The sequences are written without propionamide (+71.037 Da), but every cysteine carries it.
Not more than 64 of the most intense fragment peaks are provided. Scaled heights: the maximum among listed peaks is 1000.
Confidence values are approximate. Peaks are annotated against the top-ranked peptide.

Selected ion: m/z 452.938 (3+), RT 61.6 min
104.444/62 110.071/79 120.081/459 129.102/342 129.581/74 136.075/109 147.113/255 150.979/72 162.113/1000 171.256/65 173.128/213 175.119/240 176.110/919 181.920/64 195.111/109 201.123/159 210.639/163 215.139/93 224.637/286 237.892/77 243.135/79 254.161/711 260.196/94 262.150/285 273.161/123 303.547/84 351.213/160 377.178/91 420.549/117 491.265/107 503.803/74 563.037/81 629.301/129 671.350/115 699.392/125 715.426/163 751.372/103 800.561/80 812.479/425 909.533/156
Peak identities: 147.113 = y(1), 260.196 = y(2), 715.426 = y(7), 909.533 = y(9), 503.803 = y(10)++, 254.161 = b(2), 351.213 = b(3), 176.110 = b(3)++, 224.637 = b(4)++, 273.161 = b(5)++, 699.392 = b(7), 812.479 = b(8), 129.102 = y(1)-H2O, 491.265 = b(10)-NH3++, 195.111 = internal-PP
Peptide call: RPPPPPGLGEVLK
Conf.: firm
Elemental formula: C63H105N17O16; Share of listed intensity explained: 50%; Bond coverage: 9 of 12; From protein: Solute carrier family 26 member 1 (SLC26A1, A0A3Q1M3P2); Location: 159-171; Organism: Bos taurus; Cleavage: one end was not made by the enzyme; Stretches of unproven order: R1-P2, G9-V11

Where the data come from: organism=Bos taurus. Experimental condition: strain: German Holstein; material: kidney cortex and medulla; medium: total mixed ration, 15% crude protein. The digesting enzyme was trypsin. Tandem mass spectra were obtained on Q Exactive HF.